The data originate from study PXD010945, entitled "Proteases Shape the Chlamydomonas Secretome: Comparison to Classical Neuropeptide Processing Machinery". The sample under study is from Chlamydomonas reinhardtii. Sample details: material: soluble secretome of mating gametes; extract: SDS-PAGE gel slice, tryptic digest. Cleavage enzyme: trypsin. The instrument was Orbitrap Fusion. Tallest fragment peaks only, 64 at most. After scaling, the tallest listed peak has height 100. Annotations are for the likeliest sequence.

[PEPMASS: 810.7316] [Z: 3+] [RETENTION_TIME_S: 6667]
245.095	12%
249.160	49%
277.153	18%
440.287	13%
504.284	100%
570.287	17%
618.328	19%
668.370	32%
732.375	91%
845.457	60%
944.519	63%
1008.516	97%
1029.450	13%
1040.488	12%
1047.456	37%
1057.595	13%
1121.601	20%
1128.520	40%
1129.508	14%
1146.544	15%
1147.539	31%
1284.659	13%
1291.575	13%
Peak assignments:
* 504.284 = y4
* 618.328 = y5 +N
* 732.375 = y6 +N
* 845.457 = y7 +I
* 1008.516 = y8 +Y
* 1121.601 = y9 +L
* 1284.659 = y10 +Y
* 1047.456 = b12
* 440.287 = y4-CH4SO
* 668.370 = y6-CH4SO
* 944.519 = y8-CH4SO
* 570.287 = b7-H2O
* 1029.450 = b12-H2O
* 1128.520 = b13-H2O
* 1291.575 = b14-H2O
* 245.095 = int(PM[+15.9949])
* 249.160 = int(YL-CO)
* 277.153 = int(YL)
Top candidate: ATGTGSIASGDEVYLYINNPM[+15.9949]LK (strong, 90%)
Modifications: oxidation on M21
Formula: C106H168N26O37S
Precursor error: -2.2 ppm
Cleavages seen: 8 of 22
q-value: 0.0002
Protein: Uncharacterized protein (CHLRE_09g406600v5, A8J7S1)
Organism: Chlamydomonas reinhardtii
Order not fixed by the main ion series: A1-E12, P20-K23